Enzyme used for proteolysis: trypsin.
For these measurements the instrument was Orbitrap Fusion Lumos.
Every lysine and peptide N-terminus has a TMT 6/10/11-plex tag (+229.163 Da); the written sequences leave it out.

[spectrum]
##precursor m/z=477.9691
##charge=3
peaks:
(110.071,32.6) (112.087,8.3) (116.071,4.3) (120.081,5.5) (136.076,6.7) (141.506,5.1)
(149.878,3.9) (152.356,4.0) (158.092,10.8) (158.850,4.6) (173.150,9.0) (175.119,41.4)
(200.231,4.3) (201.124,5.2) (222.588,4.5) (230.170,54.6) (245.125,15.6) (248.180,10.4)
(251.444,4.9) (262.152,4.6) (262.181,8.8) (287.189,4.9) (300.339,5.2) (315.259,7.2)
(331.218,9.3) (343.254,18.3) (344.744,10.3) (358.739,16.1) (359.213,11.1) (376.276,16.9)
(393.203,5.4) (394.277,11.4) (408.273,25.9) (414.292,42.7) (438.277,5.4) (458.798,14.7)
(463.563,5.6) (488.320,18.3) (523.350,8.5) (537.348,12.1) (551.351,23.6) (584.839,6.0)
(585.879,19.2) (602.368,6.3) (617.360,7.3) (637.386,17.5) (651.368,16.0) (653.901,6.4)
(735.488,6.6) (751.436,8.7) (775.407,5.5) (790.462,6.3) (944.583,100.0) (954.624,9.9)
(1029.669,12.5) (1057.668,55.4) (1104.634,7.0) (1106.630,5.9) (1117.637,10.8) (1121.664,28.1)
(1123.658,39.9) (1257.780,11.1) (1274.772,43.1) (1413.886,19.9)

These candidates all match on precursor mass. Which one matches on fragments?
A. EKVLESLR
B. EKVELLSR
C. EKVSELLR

EKVELLSR, option B.

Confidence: 99%
Assigned peaks: y1 175.119 | y2 262.152 | y4 488.320 | y5 617.360 | y7^2+ 537.348 | b1 359.213 | b2^2+ 358.739 | b3^2+ 408.273 | b4 944.583 | b5 1057.668 | b6^2+ 585.879 | b7 1257.780 | y1-NH3 158.092 | y2-NH3 245.125 | a1 331.218 | a5 1029.669 | immonium R-NH3 112.087 | cleaved tag 230.170